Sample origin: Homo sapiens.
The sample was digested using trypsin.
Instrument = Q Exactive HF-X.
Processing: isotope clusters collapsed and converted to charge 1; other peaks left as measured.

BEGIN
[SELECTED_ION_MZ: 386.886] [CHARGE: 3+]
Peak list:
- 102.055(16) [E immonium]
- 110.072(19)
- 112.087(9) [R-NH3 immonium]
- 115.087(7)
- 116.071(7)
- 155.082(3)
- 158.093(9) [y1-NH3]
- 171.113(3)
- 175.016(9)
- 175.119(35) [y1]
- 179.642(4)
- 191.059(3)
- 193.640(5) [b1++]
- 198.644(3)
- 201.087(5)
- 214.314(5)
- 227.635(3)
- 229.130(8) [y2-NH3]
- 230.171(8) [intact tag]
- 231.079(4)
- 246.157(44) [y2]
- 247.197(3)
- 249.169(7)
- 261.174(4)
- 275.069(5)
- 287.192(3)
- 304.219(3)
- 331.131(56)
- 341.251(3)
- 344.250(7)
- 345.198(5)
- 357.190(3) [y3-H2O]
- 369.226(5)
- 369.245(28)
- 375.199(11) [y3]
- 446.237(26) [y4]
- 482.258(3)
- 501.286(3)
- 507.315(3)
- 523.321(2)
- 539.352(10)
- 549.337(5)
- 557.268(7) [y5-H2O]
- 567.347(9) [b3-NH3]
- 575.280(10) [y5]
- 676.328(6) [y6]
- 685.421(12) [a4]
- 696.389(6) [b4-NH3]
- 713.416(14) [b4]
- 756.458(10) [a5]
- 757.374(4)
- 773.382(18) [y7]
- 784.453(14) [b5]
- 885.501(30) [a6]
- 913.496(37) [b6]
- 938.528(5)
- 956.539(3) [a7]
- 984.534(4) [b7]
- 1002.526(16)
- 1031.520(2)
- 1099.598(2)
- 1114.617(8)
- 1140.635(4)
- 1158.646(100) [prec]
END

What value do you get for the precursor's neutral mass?
That works out to 1157.636 Da: (m/z − 1.00728) × 3.

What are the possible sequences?
[+229.1629]-RPTEAEAR, almost certain, 99%

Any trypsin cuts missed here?
It has none.

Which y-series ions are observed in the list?
y1, y2, y3, y4, y5, y6 and y7.